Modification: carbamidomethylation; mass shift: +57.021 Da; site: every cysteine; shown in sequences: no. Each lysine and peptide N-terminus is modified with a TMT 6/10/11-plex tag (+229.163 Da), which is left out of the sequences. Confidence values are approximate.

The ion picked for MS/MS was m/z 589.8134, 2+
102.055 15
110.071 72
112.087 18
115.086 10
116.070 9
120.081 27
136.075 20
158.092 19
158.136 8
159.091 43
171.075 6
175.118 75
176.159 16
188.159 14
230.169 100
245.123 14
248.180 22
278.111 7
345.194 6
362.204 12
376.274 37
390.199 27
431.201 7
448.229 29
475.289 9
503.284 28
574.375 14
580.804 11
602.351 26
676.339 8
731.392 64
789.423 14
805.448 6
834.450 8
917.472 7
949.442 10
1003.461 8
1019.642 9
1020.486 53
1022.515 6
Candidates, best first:
1) CLVEWSR, 99%
Calculated mass: 1177.6117 Da
Precursor error: +0.5 ppm
Matched intensity: 59%
Backbone bonds with an ion: 6 of 6
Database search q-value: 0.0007
Species: Nematostella vectensis
Neutral mass: 1177.612 Da
Order not shown by the fragments: none
Interpreted peaks: Imm-E = 102.055, Imm-R-NH3 = 112.087, y(1)-NH3 = 158.092, Imm-W = 159.091, y(1) = 175.118, cleaved tag = 230.169, y(2)-NH3 = 245.123, a(1) = 362.204, b(1) = 390.199, y(3)-NH3 = 431.201, y(3) = 448.229, a(2) = 475.289, b(2) = 503.284, parent-H2O 2+ = 580.804, b(3) = 602.351, y(5) = 676.339, b(4) = 731.392, y(6) = 789.423, b(5) = 917.472

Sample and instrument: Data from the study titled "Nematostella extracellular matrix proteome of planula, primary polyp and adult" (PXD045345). This sample is of Nematostella vectensis origin. The sample: material: decellularized mesoglea (extracellular matrix). Enzyme: trypsin. Spectra from Q Exactive.